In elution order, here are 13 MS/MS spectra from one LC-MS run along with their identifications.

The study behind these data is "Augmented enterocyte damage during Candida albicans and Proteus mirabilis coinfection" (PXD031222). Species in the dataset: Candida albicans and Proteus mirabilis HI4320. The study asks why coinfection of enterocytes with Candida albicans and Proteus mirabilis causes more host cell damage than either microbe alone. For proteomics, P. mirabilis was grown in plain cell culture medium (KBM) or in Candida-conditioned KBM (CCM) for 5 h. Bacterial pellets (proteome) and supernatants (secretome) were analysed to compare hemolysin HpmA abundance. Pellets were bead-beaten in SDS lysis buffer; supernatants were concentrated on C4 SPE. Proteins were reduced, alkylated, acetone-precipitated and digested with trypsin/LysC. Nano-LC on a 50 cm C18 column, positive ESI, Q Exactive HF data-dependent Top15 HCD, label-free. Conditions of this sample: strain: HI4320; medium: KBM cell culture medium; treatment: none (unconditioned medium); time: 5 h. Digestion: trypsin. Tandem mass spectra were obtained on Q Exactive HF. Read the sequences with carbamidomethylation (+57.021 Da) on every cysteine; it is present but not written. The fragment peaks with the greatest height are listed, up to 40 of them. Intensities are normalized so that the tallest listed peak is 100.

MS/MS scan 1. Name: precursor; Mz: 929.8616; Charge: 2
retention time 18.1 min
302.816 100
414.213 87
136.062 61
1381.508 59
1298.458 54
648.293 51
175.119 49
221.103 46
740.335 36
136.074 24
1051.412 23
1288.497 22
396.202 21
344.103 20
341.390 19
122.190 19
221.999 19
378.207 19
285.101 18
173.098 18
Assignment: YLHM(ox)SCCQDTQEDR
Assignment confidence: 0.90
Chemical formula: C72H111N23O29S3
Share of listed intensity explained: 50%
Cleavages seen: 5 of 13
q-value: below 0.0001
Neutral mass: 1857.709 Da
Fragment assignments:
| m/z | ion |
|---|---|
| 136.074 | imm. Y |
| 175.119 | y1 |
| 285.101 | internal HM(ox) |
| 396.202 | b3-H2O |
| 414.213 | b3 |
| 648.293 | b5 |
| 1051.412 | y8 |
| 1298.458 | y10 |
| 1381.508 | y11-CH4SO |

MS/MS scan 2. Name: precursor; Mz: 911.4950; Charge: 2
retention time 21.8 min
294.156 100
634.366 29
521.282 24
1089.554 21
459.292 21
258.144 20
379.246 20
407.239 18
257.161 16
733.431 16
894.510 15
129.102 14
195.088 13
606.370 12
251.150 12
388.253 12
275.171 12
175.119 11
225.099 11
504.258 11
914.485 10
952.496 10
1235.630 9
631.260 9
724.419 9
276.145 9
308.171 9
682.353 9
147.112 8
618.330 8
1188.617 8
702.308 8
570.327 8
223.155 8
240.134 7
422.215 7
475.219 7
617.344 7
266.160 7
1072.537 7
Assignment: VGHLNLVHNNHQALQK
Assignment confidence: 0.99
Chemical formula: C79H128N28O22
Share of listed intensity explained: 85%
Cleavages seen: 11 of 15
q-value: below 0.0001
Neutral mass: 1820.975 Da
Fragment assignments:
| m/z | ion |
|---|---|
| 129.102 | a2 |
| 147.112 | y1 |
| 195.088 | internal GH |
| 223.155 | internal HL-CO |
| 251.150 | internal HL |
| 257.161 | y2-H2O |
| 258.144 | y2-NH3 |
| 266.160 | a3 |
| 275.171 | y2 |
| 276.145 | b3-H2O |
| 294.156 | b3 |
| 308.171 | internal GHL |
| 379.246 | a4 |
| 388.253 | y3 |
| 407.239 | b4 |
| 422.215 | internal GHLN |
| 459.292 | y4 |
| 504.258 | b5-NH3 |
| 521.282 | b5 |
| 570.327 | y5-NH3 |
| 606.370 | a6 |
| 617.344 | b6-NH3 |
| 618.330 | b11²⁺ |
| 634.366 | b6 |
| 682.353 | b12²⁺ |
| 733.431 | b7 |
| 952.496 | y8 |
| 1072.537 | y9-NH3 |
| 1089.554 | y9 |
| 1188.617 | y10 |
| 1235.630 | b11 |

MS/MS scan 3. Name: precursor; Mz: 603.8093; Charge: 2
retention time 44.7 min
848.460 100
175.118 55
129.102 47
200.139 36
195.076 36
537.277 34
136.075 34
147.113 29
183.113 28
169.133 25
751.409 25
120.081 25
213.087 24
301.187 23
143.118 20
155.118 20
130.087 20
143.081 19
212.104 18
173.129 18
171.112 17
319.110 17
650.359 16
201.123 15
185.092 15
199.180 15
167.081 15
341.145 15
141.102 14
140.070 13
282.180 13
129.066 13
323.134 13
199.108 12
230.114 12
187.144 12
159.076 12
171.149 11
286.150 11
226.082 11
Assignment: ETQPTLSFQR
Assignment confidence: 0.99
Chemical formula: C52H83N15O18
Share of listed intensity explained: 34%
Cleavages seen: 5 of 9
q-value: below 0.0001
Neutral mass: 1205.604 Da
Fragment assignments:
| m/z | ion |
|---|---|
| 120.081 | imm. F |
| 175.118 | y1 |
| 213.087 | b2-H2O |
| 286.150 | y2-NH3 |
| 341.145 | b3-H2O |
| 537.277 | y4 |
| 650.359 | y5 |
| 751.409 | y6 |
| 848.460 | y7 |

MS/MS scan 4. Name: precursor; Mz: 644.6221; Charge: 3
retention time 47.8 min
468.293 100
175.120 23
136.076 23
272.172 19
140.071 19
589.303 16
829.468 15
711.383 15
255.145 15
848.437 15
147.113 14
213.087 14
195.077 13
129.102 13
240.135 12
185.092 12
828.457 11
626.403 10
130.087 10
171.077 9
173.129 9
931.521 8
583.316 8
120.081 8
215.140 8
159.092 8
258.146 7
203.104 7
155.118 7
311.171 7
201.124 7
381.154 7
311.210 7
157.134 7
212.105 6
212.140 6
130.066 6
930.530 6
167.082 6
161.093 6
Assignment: ETTSGGSYDWHQDPVPR
Assignment confidence: 0.90
Chemical formula: C83H118N24O30
Share of listed intensity explained: 49%
Cleavages seen: 6 of 16
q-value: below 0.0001
Neutral mass: 1930.844 Da
Fragment assignments:
| m/z | ion |
|---|---|
| 136.076 | imm. Y |
| 159.092 | imm. W |
| 175.120 | y1 |
| 203.104 | a2 |
| 213.087 | b2-H2O |
| 255.145 | y2-NH3 |
| 272.172 | y2 |
| 381.154 | internal HQD |
| 468.293 | y4 |
| 583.316 | y5 |
| 711.383 | y6 |
| 848.437 | y7 |

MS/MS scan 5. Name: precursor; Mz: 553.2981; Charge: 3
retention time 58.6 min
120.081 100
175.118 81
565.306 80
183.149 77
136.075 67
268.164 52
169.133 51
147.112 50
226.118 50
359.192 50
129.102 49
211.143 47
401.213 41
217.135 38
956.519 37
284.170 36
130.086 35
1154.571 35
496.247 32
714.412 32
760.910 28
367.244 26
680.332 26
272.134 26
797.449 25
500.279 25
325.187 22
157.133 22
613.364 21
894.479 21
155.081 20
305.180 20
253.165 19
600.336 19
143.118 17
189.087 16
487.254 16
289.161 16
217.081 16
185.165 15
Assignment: HPLRPYTLDYINR
Assignment confidence: 0.99
Chemical formula: C76H116N22O20
Share of listed intensity explained: 26%
Cleavages seen: 6 of 12
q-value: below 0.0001
Neutral mass: 1656.872 Da
Fragment assignments:
| m/z | ion |
|---|---|
| 136.075 | imm. Y |
| 175.118 | y1 |
| 272.134 | y2-NH3 |
| 289.161 | y2 |
| 367.244 | internal PLR |
| 565.306 | y4 |
| 680.332 | y5 |
| 760.910 | y12²⁺ |
| 1154.571 | y9 |

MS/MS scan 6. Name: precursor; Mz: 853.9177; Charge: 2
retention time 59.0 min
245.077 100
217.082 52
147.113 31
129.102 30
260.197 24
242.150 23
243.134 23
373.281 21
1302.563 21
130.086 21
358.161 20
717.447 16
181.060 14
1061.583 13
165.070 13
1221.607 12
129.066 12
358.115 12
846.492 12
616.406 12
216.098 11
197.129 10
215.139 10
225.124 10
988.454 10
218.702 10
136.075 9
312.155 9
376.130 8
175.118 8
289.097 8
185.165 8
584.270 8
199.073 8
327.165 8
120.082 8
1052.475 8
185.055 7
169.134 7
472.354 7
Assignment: DEIQCSQETGSVIIK
Assignment confidence: 0.99
Chemical formula: C70H119N19O28S
Share of listed intensity explained: 71%
Cleavages seen: 11 of 14
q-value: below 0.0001
Neutral mass: 1705.821 Da
Fragment assignments:
| m/z | ion |
|---|---|
| 129.102 | y1-H2O |
| 130.086 | y1-NH3 |
| 147.113 | y1 |
| 215.139 | internal EI-CO |
| 216.098 | internal SQ |
| 217.082 | a2 |
| 225.124 | internal EI-H2O |
| 242.150 | internal IQ |
| 243.134 | internal EI |
| 245.077 | b2 |
| 260.197 | y2 |
| 289.097 | internal QC |
| 358.161 | b3 |
| 373.281 | y3 |
| 376.130 | internal QCS |
| 472.354 | y4 |
| 616.406 | y6 |
| 717.447 | y7 |
| 846.492 | y8 |
| 1061.583 | y10 |
| 1221.607 | y11 |

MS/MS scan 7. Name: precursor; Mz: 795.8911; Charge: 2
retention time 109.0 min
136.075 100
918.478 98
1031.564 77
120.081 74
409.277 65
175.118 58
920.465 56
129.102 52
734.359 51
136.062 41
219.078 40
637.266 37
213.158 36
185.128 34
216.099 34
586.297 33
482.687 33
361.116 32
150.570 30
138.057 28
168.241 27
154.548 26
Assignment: DMGGAQIALMNSGGIR
Assignment confidence: 0.90
Chemical formula: C64H111N21O22S2
Share of listed intensity explained: 37%
Cleavages seen: 5 of 15
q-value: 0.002
Neutral mass: 1589.768 Da
Fragment assignments:
| m/z | ion |
|---|---|
| 175.118 | y1 |
| 219.078 | a2 |
| 361.116 | b4 |
| 586.297 | y6-NH3 |
| 734.359 | y7 |
| 918.478 | y9 |
| 1031.564 | y10 |

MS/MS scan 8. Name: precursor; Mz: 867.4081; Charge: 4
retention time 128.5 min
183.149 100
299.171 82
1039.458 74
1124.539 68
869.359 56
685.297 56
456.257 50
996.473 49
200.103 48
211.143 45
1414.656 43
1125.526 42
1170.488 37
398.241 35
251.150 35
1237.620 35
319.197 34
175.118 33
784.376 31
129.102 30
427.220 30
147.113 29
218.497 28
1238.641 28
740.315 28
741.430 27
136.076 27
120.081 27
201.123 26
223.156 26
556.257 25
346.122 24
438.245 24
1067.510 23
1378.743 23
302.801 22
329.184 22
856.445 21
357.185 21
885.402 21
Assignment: HISCQNEIGMVPISEEEVTQDDVDSVVHTAK
Assignment confidence: 0.90
Chemical formula: C144H232N40O55S2
Share of listed intensity explained: 42%
Cleavages seen: 11 of 30
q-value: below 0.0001
Neutral mass: 3465.603 Da
Fragment assignments:
| m/z | ion |
|---|---|
| 129.102 | y1-H2O |
| 147.113 | y1 |
| 201.123 | y2-NH3 |
| 223.156 | a2 |
| 251.150 | b2 |
| 319.197 | y3 |
| 346.122 | internal SEE |
| 427.220 | internal PISE |
| 438.245 | y4-H2O |
| 456.257 | y4 |
| 556.257 | internal PISEE |
| 740.315 | b6 |
| 741.430 | y7 |
| 856.445 | y8 |
| 869.359 | b7 |
| 1039.458 | b9 |
| 1170.488 | b10 |
| 1414.656 | y13 |

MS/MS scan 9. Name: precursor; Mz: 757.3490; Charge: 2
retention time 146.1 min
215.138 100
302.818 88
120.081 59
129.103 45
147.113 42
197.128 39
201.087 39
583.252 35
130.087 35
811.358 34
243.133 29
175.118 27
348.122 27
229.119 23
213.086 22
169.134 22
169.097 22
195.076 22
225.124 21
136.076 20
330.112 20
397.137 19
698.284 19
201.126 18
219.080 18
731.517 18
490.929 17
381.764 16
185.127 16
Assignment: ELAEM(ox)LLDCFEK
Assignment confidence: 0.90
Chemical formula: C65H104N14O23S2
Share of listed intensity explained: 60%
Cleavages seen: 5 of 11
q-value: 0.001
Neutral mass: 1512.683 Da
Fragment assignments:
| m/z | ion |
|---|---|
| 120.081 | imm. F |
| 129.103 | y1-H2O |
| 130.087 | y1-NH3 |
| 147.113 | y1 |
| 185.127 | internal LA |
| 201.087 | internal AE |
| 215.138 | a2 |
| 225.124 | b2-H2O |
| 229.119 | internal LD |
| 243.133 | b2 |
| 330.112 | internal AEM(ox)-H2O |
| 348.122 | internal AEM(ox) |
| 583.252 | y4 |
| 698.284 | y5 |
| 811.358 | y6 |

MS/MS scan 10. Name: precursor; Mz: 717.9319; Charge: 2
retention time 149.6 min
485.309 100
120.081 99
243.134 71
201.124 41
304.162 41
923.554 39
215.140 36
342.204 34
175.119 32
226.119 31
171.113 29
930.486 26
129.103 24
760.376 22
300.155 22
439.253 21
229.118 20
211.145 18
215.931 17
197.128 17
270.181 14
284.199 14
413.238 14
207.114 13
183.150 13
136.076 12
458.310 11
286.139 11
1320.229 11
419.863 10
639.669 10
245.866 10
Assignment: IEVAVPLLDPQLK
Assignment confidence: 0.90
Chemical formula: C67H115N15O19
Share of listed intensity explained: 42%
Cleavages seen: 5 of 12
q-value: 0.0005
Neutral mass: 1433.849 Da
Fragment assignments:
| m/z | ion |
|---|---|
| 129.103 | y1-H2O |
| 215.140 | a2 |
| 243.134 | b2 |
| 270.181 | internal VAV |
| 300.155 | internal EVA |
| 342.204 | b3 |
| 413.238 | b4 |
| 439.253 | internal PLLD |
| 485.309 | y4 |
| 923.554 | y8 |

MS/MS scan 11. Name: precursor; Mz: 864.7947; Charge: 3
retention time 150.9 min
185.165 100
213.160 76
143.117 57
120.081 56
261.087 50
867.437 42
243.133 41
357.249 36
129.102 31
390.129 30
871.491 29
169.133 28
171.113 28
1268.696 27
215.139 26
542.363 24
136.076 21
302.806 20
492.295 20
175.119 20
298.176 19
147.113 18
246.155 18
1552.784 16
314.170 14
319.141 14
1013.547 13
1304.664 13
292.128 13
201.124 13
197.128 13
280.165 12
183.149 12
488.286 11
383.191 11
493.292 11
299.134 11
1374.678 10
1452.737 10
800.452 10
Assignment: IVIEAFGNPVTFYQLQDDGKPIK
Assignment confidence: 0.90
Chemical formula: C121H186N28O35
Share of listed intensity explained: 45%
Cleavages seen: 7 of 22
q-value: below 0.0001
Neutral mass: 2591.362 Da
Fragment assignments:
| m/z | ion |
|---|---|
| 120.081 | imm. F |
| 129.102 | y1-H2O |
| 136.076 | imm. Y |
| 147.113 | y1 |
| 185.165 | a2 |
| 213.160 | b2 |
| 280.165 | internal PVT-H2O |
| 298.176 | internal PVT |
| 314.170 | internal IEA |
| 319.141 | internal FGN |
| 357.249 | y3 |
| 542.363 | y5 |
| 1013.547 | y9 |
| 1304.664 | y11 |
| 1552.784 | y13 |

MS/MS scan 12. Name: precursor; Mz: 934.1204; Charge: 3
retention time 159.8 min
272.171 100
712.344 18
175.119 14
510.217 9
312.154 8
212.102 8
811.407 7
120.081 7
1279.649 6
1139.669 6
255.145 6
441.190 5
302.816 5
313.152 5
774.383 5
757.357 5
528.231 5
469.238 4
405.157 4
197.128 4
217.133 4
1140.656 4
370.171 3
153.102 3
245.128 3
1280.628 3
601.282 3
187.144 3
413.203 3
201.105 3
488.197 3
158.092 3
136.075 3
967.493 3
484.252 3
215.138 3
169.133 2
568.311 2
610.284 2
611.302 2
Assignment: AGIEAANFPFCTIEPNTGVVPMPDPR
Assignment confidence: 0.90
Chemical formula: C124H190N32O38S2
Share of listed intensity explained: 77%
Cleavages seen: 8 of 25
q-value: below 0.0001
Neutral mass: 2799.339 Da
Fragment assignments:
| m/z | ion |
|---|---|
| 120.081 | imm. F |
| 158.092 | y1-NH3 |
| 169.133 | internal VP-CO |
| 175.119 | y1 |
| 187.144 | internal TI-CO |
| 197.128 | internal VP |
| 212.102 | internal PN |
| 215.138 | internal TI |
| 217.133 | internal FP-CO |
| 245.128 | internal FP |
| 255.145 | y2-NH3 |
| 272.171 | y2 |
| 313.152 | internal PNT |
| 370.171 | y3-NH3 |
| 405.157 | internal PFC |
| 469.238 | internal PNTGV |
| 484.252 | y4 |
| 568.311 | internal PNTGVV |
| 610.284 | b7-NH3 |
| 712.344 | y6 |
| 757.357 | b8-NH3 |
| 774.383 | b8 |
| 811.407 | y7 |
| 967.493 | y9 |
| 1279.649 | y12 |

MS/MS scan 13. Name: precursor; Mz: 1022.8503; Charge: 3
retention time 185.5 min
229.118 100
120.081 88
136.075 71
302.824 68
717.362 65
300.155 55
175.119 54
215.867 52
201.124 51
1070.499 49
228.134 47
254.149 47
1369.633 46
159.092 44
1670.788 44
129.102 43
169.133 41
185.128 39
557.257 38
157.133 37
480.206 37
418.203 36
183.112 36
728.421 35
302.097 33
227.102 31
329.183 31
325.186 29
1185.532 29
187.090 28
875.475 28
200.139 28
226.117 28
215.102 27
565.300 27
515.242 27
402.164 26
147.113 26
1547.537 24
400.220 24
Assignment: LDATNIVDADIAAITSIALDHTDWLGADR
Assignment confidence: 0.90
Chemical formula: C133H212N36O47
Share of listed intensity explained: 43%
Cleavages seen: 10 of 28
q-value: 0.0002
Neutral mass: 3065.529 Da
Fragment assignments:
| m/z | ion |
|---|---|
| 159.092 | imm. W |
| 175.119 | y1 |
| 201.124 | a2 |
| 229.118 | b2 |
| 300.155 | b3 |
| 302.097 | internal DAD |
| 329.183 | internal TNI |
| 400.220 | internal ATNI |
| 402.164 | internal DATN |
| 418.203 | y4 |
| 515.242 | b5 |
| 717.362 | y6 |
| 1070.499 | y9 |
| 1185.532 | y10 |
| 1369.633 | y12 |
| 1670.788 | y15 |